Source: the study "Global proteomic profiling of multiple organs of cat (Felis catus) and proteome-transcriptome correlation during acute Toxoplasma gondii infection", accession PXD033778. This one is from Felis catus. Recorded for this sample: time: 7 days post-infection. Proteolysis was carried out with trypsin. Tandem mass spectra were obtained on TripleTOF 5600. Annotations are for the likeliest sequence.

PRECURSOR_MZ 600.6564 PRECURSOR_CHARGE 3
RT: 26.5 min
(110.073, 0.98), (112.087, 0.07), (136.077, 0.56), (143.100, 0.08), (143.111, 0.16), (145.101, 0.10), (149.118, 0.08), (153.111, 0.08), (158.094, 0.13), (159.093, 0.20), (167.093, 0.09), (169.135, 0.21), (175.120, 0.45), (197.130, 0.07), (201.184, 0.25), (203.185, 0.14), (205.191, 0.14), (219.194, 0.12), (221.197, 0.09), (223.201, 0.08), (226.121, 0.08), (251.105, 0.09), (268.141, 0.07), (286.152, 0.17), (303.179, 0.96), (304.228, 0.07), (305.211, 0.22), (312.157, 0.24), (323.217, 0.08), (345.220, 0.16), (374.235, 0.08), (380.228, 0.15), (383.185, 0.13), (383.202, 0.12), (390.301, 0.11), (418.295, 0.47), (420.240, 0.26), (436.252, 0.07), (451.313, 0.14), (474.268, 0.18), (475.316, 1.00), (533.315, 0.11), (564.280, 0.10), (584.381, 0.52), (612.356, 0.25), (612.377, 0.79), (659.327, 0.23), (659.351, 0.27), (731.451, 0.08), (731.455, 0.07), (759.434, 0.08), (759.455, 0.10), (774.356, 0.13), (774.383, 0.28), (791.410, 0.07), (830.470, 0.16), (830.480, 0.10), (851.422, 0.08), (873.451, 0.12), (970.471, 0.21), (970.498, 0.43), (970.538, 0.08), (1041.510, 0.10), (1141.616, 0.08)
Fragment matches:
110.073 → imm. H
112.087 → imm. R-NH3
158.094 → y1-NH3
169.135 → int PV-CO
175.120 → y1
197.130 → int PV
286.152 → y2-NH3
303.179 → y2
312.157 → int PVD
380.228 → b4^2
390.301 → a1
418.295 → b1
475.316 → b2
584.381 → a3
612.377 → b3
659.351 → y6
731.455 → a4
759.455 → b4
774.383 → y7
830.480 → b5
873.451 → y8
970.498 → y9
1141.616 → b8
Putative peptide: [iTRAQ8plex]-LGHFAPVDAVADQR - 99%
Modified residues: an iTRAQ 8-plex tag on the N-terminus | Elemental formula: C73[13C]7H126N23[15N]O23 | Calculated mass: 1798.9633 Da | Intensity explained: 58% | Protein match: Bifunctional lysine-specific demethylase and histidyl-hydroxylase (RIOX1, A0ABI8A1U0) | Organism: Felis catus | Precursor neutral mass: 1798.947 Da | Order not shown by the fragments: A9-D12